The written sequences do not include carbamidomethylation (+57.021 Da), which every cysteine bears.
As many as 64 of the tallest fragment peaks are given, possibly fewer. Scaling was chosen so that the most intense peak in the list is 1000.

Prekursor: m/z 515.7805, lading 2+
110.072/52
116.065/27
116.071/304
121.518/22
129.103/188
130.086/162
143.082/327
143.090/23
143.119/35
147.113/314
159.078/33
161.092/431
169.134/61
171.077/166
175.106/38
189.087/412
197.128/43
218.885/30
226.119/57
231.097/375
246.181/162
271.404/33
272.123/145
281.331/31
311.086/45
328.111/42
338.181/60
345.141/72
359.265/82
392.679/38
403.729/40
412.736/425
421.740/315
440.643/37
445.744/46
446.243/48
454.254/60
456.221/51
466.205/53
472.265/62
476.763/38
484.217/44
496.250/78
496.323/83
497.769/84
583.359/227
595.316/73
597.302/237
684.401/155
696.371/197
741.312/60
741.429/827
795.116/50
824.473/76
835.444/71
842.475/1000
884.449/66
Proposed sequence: STTGTSHLVK
How sure: 99%
Other possibilities: none found
Modifications: none
Elemental formula: C43H75N13O16
Share of listed intensity explained: 65%
Backbone bonds with an ion: 9 of 9
Order not fixed by the main ion series: none
Fragment matches:
- y1, 147.113
- y2, 246.181
- y3, 359.265
- y4, 496.323
- y5, 583.359
- y6, 684.401
- y7, 741.429
- y8, 842.475
- y8^2, 421.740
- y9^2, 472.265
- b2, 189.087
- b9, 884.449
- y1-H2O, 129.103
- y1-NH3, 130.086
- y8-H2O^2, 412.736
- b2-H2O, 171.077
- b3-H2O, 272.123
- a2, 161.092
- int TG, 159.078
- int SHL, 338.181
- imm(H), 110.072

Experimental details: This one is from Homo sapiens. Method used for fragmentation: HCD.